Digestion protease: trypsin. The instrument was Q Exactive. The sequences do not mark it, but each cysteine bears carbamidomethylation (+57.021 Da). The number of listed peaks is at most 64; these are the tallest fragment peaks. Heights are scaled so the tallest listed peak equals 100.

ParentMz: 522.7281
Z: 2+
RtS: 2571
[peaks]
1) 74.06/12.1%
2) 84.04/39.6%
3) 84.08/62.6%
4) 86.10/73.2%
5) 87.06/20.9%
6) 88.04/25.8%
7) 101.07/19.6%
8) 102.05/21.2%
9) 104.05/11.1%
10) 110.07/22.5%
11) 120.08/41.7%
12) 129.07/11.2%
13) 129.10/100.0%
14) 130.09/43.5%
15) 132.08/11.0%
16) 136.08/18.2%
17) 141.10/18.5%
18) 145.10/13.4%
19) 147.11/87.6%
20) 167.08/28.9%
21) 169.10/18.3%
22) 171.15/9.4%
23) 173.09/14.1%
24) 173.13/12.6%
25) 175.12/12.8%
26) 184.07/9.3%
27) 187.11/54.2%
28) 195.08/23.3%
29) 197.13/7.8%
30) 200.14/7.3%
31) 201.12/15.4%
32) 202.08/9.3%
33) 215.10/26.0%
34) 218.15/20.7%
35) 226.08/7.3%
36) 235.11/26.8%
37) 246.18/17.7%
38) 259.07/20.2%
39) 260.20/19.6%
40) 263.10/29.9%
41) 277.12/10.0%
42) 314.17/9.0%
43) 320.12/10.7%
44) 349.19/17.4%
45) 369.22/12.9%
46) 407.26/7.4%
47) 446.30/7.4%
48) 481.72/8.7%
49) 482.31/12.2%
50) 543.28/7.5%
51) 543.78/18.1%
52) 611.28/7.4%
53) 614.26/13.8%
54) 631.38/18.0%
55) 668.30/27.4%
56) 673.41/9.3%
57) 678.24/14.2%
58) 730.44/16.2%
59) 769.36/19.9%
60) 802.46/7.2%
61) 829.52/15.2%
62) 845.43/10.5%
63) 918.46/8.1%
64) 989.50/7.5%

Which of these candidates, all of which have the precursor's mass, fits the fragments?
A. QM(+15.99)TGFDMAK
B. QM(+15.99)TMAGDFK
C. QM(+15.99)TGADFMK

Option A: QM(+15.99)TGFDMAK.

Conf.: secure
Fragment annotation:
y1: 147.11
y2: 218.15
y3: 349.19
y5: 611.28
y6: 668.30
y7: 769.36
y1-H2O: 129.10
y1-NH3: 130.09
y2-H2O: 200.14
y2-NH3: 201.12
b2-NH3: 259.07
a1: 101.07
int. GFD: 320.12
imm(T): 74.06
imm(Q-NH3): 84.04
imm(K-NH3): 84.08
imm(D): 88.04
imm(M): 104.05
imm(F): 120.08